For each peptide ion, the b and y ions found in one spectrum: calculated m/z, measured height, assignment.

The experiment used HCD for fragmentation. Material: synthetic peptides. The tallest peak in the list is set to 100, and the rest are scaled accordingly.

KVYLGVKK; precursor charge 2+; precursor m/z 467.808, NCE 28
ion at 147.113, 42.98 y1;
ion at 228.171, 11.09 b2;
ion at 275.208, 16.59 y2;
ion at 391.234, 4.57 b3;
ion at 403.760, 3.84 y7 2+;
ion at 431.298, 13.05 y4;
ion at 504.318, 5.81 b4;
ion at 544.382, 12.68 y5;
ion at 561.340, 6.26 b5;
ion at 660.408, 20.14 b6;
ion at 707.445, 100.00 y6;
ion at 788.503, 18.42 b7;
ion at 806.513, 72.87 y7

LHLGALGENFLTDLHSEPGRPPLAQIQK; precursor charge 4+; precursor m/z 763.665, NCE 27
ion at 147.113, 12.57 y1;
ion at 251.150, 100.00 b2;
ion at 275.171, 4.90 y2;
ion at 364.234, 44.43 b3;
ion at 421.256, 5.65 b4;
ion at 453.246, 3.95 b9 2+;
ion at 492.293, 10.16 b5;
ion at 519.955, 9.27 y14 3+;
ion at 557.649, 12.26 y15 3+;
ion at 595.992, 2.86 y16 3+;
ion at 602.862, 13.46 y11 2+;
ion at 605.377, 10.72 b6;
ion at 667.369, 10.50 y18 3+;
ion at 691.359, 12.46 b13 2+;
ion at 710.899, 18.86 y13 2+;
ion at 716.392, 9.33 y19 3+;
ion at 720.039, 3.57 b20 3+;
ion at 747.901, 4.10 b14 2+;
ion at 752.390, 8.77 b21 3+;
ion at 754.406, 23.69 y20 3+;
ion at 779.428, 21.03 y14 2+;
ion at 791.441, 7.05 b8;
ion at 797.420, 4.37 y21 3+;
ion at 816.427, 31.32 y22 3+;
ion at 816.431, 31.32 b15 2+;
ion at 835.970, 10.35 y15 2+;
ion at 854.122, 16.32 y23 3+;
ion at 877.801, 6.00 y24 3+;
ion at 893.484, 14.38 y16 2+;
ion at 896.808, 28.20 y25 3+;
ion at 905.484, 7.46 b9;
ion at 926.496, 10.88 b26 3+;
ion at 934.503, 49.73 y26 3+;
ion at 944.008, 30.57 y17 2+;
ion at 1000.550, 15.66 y18 2+;
ion at 1052.552, 7.49 b10;
ion at 1074.084, 8.20 y19 2+;
ion at 1131.105, 8.11 y20 2+;
ion at 1224.138, 7.76 y22 2+

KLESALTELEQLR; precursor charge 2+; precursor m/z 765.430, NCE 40
ion at 175.119, 100.00 y1;
ion at 242.186, 24.74 b2;
ion at 288.203, 18.04 y2;
ion at 416.262, 48.01 y3;
ion at 458.261, 5.67 b4;
ion at 529.298, 11.38 b5;
ion at 545.304, 20.56 y4;
ion at 642.382, 6.11 b6;
ion at 658.388, 60.48 y5;
ion at 743.430, 1.79 b7;
ion at 787.431, 32.23 y6;
ion at 872.472, 4.82 b8;
ion at 888.479, 91.53 y7;
ion at 1001.563, 72.75 y8;
ion at 1072.600, 42.45 y9;
ion at 1159.632, 84.50 y10;
ion at 1288.674, 82.78 y11;
ion at 1401.758, 31.80 y12

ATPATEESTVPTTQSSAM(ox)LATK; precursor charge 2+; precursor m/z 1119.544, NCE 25
ion at 147.113, 0.95 y1;
ion at 173.092, 0.23 b2;
ion at 248.160, 2.30 y2;
ion at 270.145, 2.67 b3;
ion at 319.198, 3.33 y3;
ion at 341.182, 1.99 b4;
ion at 432.282, 2.10 y4;
ion at 442.230, 1.51 b5;
ion at 571.272, 3.38 b6;
ion at 579.317, 1.68 y5;
ion at 626.316, 0.23 y12 2+;
ion at 650.354, 1.26 y6;
ion at 700.315, 6.85 b7;
ion at 737.386, 1.48 y7;
ion at 787.347, 4.91 b8;
ion at 824.418, 3.31 y8;
ion at 888.395, 4.94 b9;
ion at 949.457, 0.54 y18 2+;
ion at 987.463, 15.73 b10;
ion at 1033.502, 21.22 y20 2+;
ion at 1053.525, 2.09 y10;
ion at 1084.516, 0.61 b11;
ion at 1154.572, 1.32 y11;
ion at 1185.563, 0.41 b12;
ion at 1251.625, 100.00 y12;
ion at 1350.693, 8.14 y13;
ion at 1414.670, 0.39 b14;
ion at 1451.741, 4.72 y14;
ion at 1538.773, 4.45 y15;
ion at 1667.816, 2.66 y16;
ion at 1796.858, 1.44 y17;
ion at 1897.906, 0.40 y18;
ion at 1919.890, 0.33 b19

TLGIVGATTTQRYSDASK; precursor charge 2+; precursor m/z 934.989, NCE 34
ion at 147.113, 49.41 y1;
ion at 215.139, 36.67 b2;
ion at 234.145, 12.95 y2;
ion at 272.160, 100.00 b3;
ion at 305.182, 19.21 y3;
ion at 385.245, 26.39 b4;
ion at 484.313, 2.76 b5;
ion at 507.241, 4.78 y5;
ion at 600.341, 1.94 b12 2+;
ion at 664.826, 3.55 y12 2+;
ion at 670.304, 5.04 y6;
ion at 693.336, 13.79 y13 2+;
ion at 725.388, 6.00 b14 2+;
ion at 742.871, 19.91 y14 2+;
ion at 799.413, 4.77 y15 2+;
ion at 826.405, 4.56 y7;
ion at 827.923, 16.39 y16 2+;
ion at 884.465, 3.63 y17 2+;
ion at 954.464, 6.37 y8;
ion at 1055.512, 7.15 y9;
ion at 1156.559, 12.90 y10;
ion at 1257.607, 25.17 y11;
ion at 1328.644, 12.48 y12;
ion at 1385.666, 57.71 y13;
ion at 1449.770, 6.42 b14;
ion at 1484.734, 37.92 y14;
ion at 1564.797, 5.50 b15;
ion at 1654.839, 8.08 y16

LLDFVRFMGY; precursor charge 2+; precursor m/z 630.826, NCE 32
ion at 182.081, 8.81 y1;
ion at 227.175, 13.72 b2;
ion at 239.103, 8.72 y2;
ion at 342.202, 10.49 b3;
ion at 370.143, 1.51 y3;
ion at 673.313, 10.93 y5;
ion at 744.440, 3.54 b6;
ion at 772.381, 15.65 y6;
ion at 891.509, 4.49 b7;
ion at 919.449, 30.13 y7;
ion at 1022.549, 6.12 b8;
ion at 1034.476, 100.00 y8;
ion at 1079.571, 5.06 b9;
ion at 1147.560, 13.57 y9

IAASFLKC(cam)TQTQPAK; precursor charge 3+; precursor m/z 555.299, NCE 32
ion at 147.113, 17.58 y1;
ion at 185.128, 63.92 b2;
ion at 218.150, 6.22 y2;
ion at 256.166, 9.41 b3;
ion at 272.658, 1.78 y5 2+;
ion at 315.203, 74.90 y3;
ion at 343.198, 2.15 b4;
ion at 443.261, 2.99 y4;
ion at 490.266, 7.26 b5;
ion at 531.274, 24.55 y9 2+;
ion at 544.309, 9.91 y5;
ion at 587.816, 18.03 y10 2+;
ion at 661.350, 26.27 y11 2+;
ion at 672.367, 5.91 y6;
ion at 704.866, 33.74 y12 2+;
ion at 740.385, 100.00 y13 2+;
ion at 773.415, 19.85 y7;
ion at 775.903, 91.21 y14 2+;
ion at 891.476, 7.40 b8;
ion at 933.446, 56.35 y8;
ion at 1061.541, 34.11 y9;
ion at 1174.625, 7.62 y10